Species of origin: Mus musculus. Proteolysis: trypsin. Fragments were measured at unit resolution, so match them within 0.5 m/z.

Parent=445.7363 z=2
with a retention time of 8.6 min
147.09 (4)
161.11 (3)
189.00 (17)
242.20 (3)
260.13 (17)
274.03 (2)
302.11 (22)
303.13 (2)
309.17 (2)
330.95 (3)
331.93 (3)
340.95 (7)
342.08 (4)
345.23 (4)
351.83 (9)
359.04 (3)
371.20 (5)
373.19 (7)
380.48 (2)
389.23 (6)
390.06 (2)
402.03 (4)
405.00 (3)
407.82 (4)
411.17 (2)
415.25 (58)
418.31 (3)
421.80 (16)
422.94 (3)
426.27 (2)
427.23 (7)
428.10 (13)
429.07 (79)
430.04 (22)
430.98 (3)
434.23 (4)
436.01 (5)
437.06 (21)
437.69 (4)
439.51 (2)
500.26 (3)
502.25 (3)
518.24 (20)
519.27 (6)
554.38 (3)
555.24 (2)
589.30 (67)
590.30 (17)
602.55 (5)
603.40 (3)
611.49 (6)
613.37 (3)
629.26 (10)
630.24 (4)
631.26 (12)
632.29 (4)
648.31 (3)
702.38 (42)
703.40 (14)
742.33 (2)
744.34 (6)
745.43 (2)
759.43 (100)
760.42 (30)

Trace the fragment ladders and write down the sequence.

The precursor m/z of 445.7363 at charge 2+ translates to a neutral mass of 889.458 Da.

y-ion ladder, read starting at the C-terminus, from H2O plus a proton (19.018):
y1 147.09: +128.07 = K/Q
y2 260.13: +113.04 = L/I
y3 389.23: +129.10 = E
y4 518.24: +129.01 = E
y5 589.30: +71.06 = A
y6 702.38: +113.08 = L/I
y7 759.43: +57.05 = G
Step from the last y ion to MH+: 131.04 = M

Reading the b ions from the N-terminus, with a proton (1.007) as the start:
b2 189.00: +187.99 = tentatively G + M, or S + T, order unknown
b3 302.11: +113.11 = L/I
b4 373.19: +71.08 = A
b5 502.25: +129.06 = E
b6 631.26: +129.01 = E
b7 744.34: +113.08 = L/I
MH+ minus water minus the last b ion: 128.11 = K/Q

The sequence assigned to this spectrum is MGLAEEIK, and its computed mass is 889.458 Da. The steps do not tell L from I or K from Q, so the letters chosen there are not shown by the ladders.

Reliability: 99%
Explained peaks:
- 147.09: y1 +K
- 260.13: y2 +I
- 389.23: y3 +E
- 518.24: y4 +E
- 589.30: y5 +A
- 702.38: y6 +L
- 351.83: y6²⁺
- 759.43: y7 +G
- 189.00: b2 +MG
- 302.11: b3 +L
- 373.19: b4 +A
- 502.25: b5 +E
- 631.26: b6 +E
- 744.34: b7 +I
- 242.20: y2-H2O
- 500.26: y4-H2O
- 161.11: a2
- 390.06: y3 M+1
- 519.27: y4 M+1
- 590.30: y5 M+1
- 632.29: b6 M+1
- 703.40: y6 M+1
- 745.43: b7 M+1
- 760.42: y7 M+1